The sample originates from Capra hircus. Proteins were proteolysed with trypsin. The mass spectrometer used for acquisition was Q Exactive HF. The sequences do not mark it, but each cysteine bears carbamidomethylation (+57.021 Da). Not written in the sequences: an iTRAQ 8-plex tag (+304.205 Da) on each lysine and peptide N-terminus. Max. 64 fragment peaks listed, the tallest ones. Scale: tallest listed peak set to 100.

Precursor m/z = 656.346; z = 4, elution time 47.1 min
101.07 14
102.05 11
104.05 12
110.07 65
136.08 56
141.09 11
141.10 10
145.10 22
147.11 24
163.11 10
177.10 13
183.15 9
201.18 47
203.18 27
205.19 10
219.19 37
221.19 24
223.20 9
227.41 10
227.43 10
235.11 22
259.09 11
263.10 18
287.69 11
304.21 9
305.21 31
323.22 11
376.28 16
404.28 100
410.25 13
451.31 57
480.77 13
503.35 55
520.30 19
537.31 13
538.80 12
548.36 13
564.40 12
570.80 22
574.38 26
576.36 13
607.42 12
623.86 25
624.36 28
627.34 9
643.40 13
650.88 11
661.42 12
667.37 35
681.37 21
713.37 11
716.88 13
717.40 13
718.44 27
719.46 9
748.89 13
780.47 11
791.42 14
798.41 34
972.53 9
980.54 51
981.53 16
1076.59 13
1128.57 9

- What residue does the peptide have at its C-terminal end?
  Lysine (K)

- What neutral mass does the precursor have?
  Take the m/z, subtract 1.00728, multiply what remains by 4, and you get 2621.355 Da.

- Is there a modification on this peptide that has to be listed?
  Yes, the peptide bears oxidation on M14.

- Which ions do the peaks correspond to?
  451.31 y1 +K | 607.42 y2 +R | 304.21 y2^2+ | 410.25 y4^2+ +PD | 570.80 y7^2+ +SM(+15.99)S | 627.34 y8^2+ +I | 404.28 b1 +V | 503.35 b2 +V | 574.38 b3 +A | 661.42 b4 +S | 718.44 b5 +G | 980.54 b7 +FD | 1076.59 y7-CH4SO | 538.80 y7-CH4SO^2+ | 643.40 b4-H2O | 376.28 a1 | 104.05 imm. M | 305.21 cleaved tag

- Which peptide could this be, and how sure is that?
  #1 VVASGFDFANGISM(+15.99)SPDRK: very strong

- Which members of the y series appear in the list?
  y1, y2, y4, y7 and y8.

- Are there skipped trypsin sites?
  Missed after R18; count 1.

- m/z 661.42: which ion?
  What appears at m/z 661.42 is b4, namely the first 4 residues (VVAS), charge 1+.